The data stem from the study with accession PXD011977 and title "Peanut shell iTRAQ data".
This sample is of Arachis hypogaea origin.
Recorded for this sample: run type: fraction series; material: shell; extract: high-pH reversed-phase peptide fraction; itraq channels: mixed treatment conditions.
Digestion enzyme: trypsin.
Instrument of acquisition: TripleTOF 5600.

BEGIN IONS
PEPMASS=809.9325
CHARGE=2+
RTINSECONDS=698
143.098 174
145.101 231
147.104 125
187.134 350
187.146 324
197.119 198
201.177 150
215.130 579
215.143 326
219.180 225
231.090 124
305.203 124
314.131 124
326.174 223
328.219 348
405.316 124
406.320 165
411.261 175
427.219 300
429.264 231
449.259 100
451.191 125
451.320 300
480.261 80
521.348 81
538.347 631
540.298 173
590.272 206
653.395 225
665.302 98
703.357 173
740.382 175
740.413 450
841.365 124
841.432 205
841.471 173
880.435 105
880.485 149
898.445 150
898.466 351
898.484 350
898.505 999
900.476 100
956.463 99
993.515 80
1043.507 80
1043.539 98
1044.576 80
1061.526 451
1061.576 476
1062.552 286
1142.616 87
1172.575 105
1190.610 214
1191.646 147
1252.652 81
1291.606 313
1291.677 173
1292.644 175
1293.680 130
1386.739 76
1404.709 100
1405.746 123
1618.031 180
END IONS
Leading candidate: TIITEYGTSDSK[iTRAQ8plex] (0.99)
Modified residues: an iTRAQ 8-plex tag on K12; Chemical formula: C63[13C]7H115N16[15N]O26; Mass error: +6.2 ppm; Matched intensity: 36%; Bond coverage: 9 of 11; Measured neutral mass: 1617.850 Da
Fragment assignments: y2 at 538.347, y7 at 1061.526, y4 at 740.413, y6 at 898.484, b3 at 328.219, b2 at 215.143, a2 at 187.146, y9 at 1291.606, y1 at 451.320, b4 at 429.264, b4-H2O at 411.261, b5-H2O at 540.298, b6-H2O at 703.357, y5 at 841.471, y6-H2O at 880.485, y8-H2O at 1172.575, y10 at 1404.709, y7-H2O at 1043.539